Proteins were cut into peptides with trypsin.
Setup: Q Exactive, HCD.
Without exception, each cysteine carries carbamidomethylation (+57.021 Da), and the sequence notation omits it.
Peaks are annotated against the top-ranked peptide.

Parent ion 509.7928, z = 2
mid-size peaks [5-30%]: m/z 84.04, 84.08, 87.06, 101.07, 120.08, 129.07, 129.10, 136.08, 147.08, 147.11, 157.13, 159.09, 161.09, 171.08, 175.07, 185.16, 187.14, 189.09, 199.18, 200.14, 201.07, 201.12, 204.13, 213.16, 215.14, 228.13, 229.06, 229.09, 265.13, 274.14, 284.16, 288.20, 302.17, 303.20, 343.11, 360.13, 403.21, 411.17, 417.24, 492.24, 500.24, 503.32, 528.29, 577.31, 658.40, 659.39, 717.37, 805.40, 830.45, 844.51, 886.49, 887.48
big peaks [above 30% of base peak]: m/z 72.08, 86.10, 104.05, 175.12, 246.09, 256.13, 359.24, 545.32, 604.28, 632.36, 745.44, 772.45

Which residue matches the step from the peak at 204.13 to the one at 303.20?
Gap of 99.07 observed, consistent with residue mass 99.07 for valine (V).

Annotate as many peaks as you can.
* 147.11 = y(1)
* 204.13 = y(2)
* 303.20 = y(3)
* 503.32 = y(5)
* 632.36 = y(6)
* 745.44 = y(7)
* 844.51 = y(8)
* 175.07 = b(2)
* 274.14 = b(3)
* 129.10 = y(1)-H2O
* 256.13 = b(3)-H2O
* 147.08 = a(2)
* 72.08 = immonium V
* 84.04 = immonium E-H2O
* 84.08 = immonium K-NH3
* 86.10 = immonium L/I

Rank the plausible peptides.
SSVIESLVGK (prob. 0.99)
Likely interfering peptide: MNNIWALR, charge 2, m/z 509.27; its peaks: y(1) 175.12, b(2) 246.09, y(2) 288.20, y(3) 359.24, b(3) 360.13, y(4) 545.32, y(5) 658.40, y(6) 772.45, y(7) 886.49